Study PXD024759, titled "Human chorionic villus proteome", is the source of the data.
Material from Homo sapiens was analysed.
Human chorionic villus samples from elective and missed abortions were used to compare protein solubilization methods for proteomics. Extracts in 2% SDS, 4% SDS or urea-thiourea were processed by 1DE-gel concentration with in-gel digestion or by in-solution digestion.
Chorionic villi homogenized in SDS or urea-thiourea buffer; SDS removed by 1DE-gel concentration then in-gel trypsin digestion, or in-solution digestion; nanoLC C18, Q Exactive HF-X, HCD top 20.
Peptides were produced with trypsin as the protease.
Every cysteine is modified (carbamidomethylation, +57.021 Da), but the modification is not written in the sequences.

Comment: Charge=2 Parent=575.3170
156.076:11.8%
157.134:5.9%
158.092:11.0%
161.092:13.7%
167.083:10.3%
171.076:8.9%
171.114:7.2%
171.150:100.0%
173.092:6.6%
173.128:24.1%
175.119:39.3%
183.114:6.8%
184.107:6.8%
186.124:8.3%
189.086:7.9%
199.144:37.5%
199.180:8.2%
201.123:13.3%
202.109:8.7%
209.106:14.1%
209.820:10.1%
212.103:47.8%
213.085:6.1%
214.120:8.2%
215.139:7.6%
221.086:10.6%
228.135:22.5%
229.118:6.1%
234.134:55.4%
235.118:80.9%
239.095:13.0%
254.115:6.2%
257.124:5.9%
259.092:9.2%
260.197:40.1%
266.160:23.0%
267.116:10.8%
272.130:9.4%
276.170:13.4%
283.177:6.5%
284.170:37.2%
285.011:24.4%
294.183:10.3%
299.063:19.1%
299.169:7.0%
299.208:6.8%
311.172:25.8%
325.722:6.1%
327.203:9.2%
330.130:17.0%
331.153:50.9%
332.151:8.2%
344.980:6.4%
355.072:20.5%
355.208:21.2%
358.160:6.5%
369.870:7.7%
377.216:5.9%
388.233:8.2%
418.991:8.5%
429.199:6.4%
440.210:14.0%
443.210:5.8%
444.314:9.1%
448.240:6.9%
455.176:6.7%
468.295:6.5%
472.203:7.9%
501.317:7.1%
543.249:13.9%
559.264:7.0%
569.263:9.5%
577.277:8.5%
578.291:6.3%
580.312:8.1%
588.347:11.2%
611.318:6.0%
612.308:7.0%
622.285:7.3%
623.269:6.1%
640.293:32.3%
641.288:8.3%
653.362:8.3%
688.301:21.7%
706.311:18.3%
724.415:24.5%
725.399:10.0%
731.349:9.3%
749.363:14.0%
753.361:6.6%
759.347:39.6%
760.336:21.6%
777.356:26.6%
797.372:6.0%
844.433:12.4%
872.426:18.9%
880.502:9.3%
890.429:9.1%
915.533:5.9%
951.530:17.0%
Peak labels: y2 +IK = 260.197 | y4 +AI = 444.314 | y8 = 915.533 | b2 +HP = 235.118 | b5 +NVE = 577.277 | b6 +E = 706.311 | b7 +A = 777.356 | b8 +I = 890.429 | b3-H2O = 331.153 | b5-H2O = 559.264 | b6-H2O = 688.301 | b7-H2O = 759.347 | b7-NH3 = 760.336 | b8-H2O = 872.426 | int PNV = 311.172 | int EEA = 330.130 | int VEE = 358.160 | int VEEA = 429.199 | int PNVE = 440.210 | int EEAI = 443.210 | int NVEE = 472.203 | int PNVEEA = 640.293
Sequence: HPNVEEAIIK (95%)
Mods: none | Theoretical neutral mass: 1148.6190 Da | Explained intensity: 31% | Cleavages seen: 5 of 9 | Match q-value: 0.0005 | Observed mass: 1148.619 Da
Probably mixed in: VVAGVANALAHK/2 at m/z 575.34, with b2 = 199.144 | y2 = 284.170 | b4 = 327.203 | y3 = 355.208 | y4 = 468.295 | y9 = 880.502 | y10 = 951.530